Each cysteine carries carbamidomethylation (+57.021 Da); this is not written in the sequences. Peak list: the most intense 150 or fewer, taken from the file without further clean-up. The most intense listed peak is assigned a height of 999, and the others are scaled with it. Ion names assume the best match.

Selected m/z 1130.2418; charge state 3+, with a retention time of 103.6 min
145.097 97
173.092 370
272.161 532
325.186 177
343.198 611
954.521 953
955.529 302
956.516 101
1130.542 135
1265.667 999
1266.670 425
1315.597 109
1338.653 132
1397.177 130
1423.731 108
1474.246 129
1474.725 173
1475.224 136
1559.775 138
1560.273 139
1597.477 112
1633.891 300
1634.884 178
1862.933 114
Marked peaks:
a2	145.10
b2	173.09
b3	272.16
b4-18	325.19
b4	343.20
y8	954.52
y8 iso1	955.53
y11	1265.67
y11 iso1	1266.67
y24^2	1338.65
y13	1423.73
y27^2	1474.25
y15	1633.89
y15 iso1	1634.88
y17	1862.93
Interpretation: TAVAVGVDGLFMEVHNDPLSAPVDGPTQWPLR - 90%
Calculated mass: 3387.6922 Da
Error: +3.4 ppm
Backbone bonds with an ion: 10 of 31
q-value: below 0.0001
Observed mass: 3387.704 Da
Order not fixed by the main ion series: T1-A2, G6-D8, G9-H15, N16-D17, P18-L19, S20-A21, P22-D24, G25-R32

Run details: Source organism: Solanum lycopersicum. The sample: strain: Micro-Tom; material: stamens from 10 mm floral buds. Enzymatic digestion was performed using trypsin. Recorded on Q Exactive.